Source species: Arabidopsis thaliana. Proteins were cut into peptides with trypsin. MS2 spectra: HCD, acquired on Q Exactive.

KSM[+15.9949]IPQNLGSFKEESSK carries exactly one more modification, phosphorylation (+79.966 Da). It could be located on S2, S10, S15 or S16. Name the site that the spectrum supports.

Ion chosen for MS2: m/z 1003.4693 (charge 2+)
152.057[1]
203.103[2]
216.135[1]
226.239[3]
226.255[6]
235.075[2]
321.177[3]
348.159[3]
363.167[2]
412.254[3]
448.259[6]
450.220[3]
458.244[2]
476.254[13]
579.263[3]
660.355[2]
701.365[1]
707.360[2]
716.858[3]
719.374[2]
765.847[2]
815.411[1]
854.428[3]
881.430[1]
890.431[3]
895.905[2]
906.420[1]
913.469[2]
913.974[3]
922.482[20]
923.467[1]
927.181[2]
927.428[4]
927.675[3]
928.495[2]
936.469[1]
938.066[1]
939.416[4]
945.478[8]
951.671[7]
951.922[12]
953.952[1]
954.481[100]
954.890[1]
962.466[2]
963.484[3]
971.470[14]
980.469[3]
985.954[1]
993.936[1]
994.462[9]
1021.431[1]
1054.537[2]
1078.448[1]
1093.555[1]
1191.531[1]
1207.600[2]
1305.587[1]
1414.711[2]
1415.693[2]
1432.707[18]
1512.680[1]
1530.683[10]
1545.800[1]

S10 is the site: KSM[+15.9949]IPQNLGS[+79.9663]FKEESSK. The modification must be on S10, not on S15, to fit y3 at 321.177, y4 at 450.220 and y5 at 579.263. Agreement with y3 at 321.177, y4 at 450.220 and y5 at 579.263 is found for S10 but not for S16. When tested against b3 at 363.167, b4 at 476.254 and y13 at 1530.683, the placement at S10 holds and the placement at S2 does not.

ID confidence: 99%
Annotation: 321.18 (y3) | 450.22 (y4) | 579.26 (y5) | 707.36 (y6) | 854.43 (y7) | 1021.43 (y8) | 1078.45 (y9) | 1191.53 (y10) | 1305.59 (y11) | 1530.68 (y13) | 765.85 (y13^2) | 895.91 (y15^2) | 939.42 (y16^2) | 216.14 (b2) | 363.17 (b3) | 476.25 (b4) | 701.37 (b6) | 815.41 (b7) | 928.50 (b8) | 980.47 (y9-98) | 1093.56 (y10-98) | 1207.60 (y11-98) | 1432.71 (y13-98) | 1512.68 (y13-18) | 716.86 (y13-98^2) | 1545.80 (y14-98) | 890.43 (y16-98^2) | 412.25 (b4-64) | 458.24 (b4-18) | 1054.54 (b10-98) | 881.43 (b16-98^2) | 448.26 (a4) | 954.48 (parent-98^2) | 971.47 (parent-64^2) | 994.46 (parent-18^2) | 235.08 (int SM[+15.9949]) | 348.16 (int SM[+15.9949]I)